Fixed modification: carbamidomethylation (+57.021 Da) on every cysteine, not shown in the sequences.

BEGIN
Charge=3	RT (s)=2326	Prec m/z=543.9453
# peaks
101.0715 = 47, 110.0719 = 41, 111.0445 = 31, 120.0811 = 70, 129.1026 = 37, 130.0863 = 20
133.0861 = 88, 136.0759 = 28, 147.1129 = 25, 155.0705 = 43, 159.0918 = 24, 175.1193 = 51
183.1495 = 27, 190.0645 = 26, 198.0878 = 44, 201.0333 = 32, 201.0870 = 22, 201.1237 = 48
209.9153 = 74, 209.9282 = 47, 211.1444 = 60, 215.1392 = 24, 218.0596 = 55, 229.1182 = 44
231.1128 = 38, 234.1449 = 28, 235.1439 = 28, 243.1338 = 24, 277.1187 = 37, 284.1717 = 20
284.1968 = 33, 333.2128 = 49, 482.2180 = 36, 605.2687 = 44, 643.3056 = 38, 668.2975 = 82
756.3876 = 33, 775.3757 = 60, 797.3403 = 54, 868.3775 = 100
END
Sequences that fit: {"DRDFALGVIEETHK": "highly likely"}
Modifications: none
Monoisotopic mass: 1628.8158 Da
Error: -1.1 ppm
Cleavages seen: 6 of 13
From protein: Uncharacterized protein (BOX15_Mlig034445g1, A0A267H2J8)
Position in protein: 251-264
Observed mass: 1628.814 Da
Fragment matches: 110.07: H immonium, 120.08: F immonium, 129.10: y(1)-H2O, 130.09: y(1)-NH3, 147.11: y(1), 284.17: y(2), 605.27: b(5), 643.31: y(5), 756.39: y(6), 775.38: b(7)

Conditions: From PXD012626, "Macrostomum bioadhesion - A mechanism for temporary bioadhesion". The specimen is from Macrostomum lignano. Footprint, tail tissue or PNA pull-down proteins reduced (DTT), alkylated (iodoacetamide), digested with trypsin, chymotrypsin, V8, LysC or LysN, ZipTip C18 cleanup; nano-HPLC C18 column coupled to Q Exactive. Experimental condition: strain: DV1; material: tail tissue; extract: deglycosylated. Proteolysis: trypsin. Peptides were fragmented with HCD and the spectra were recorded on Q Exactive.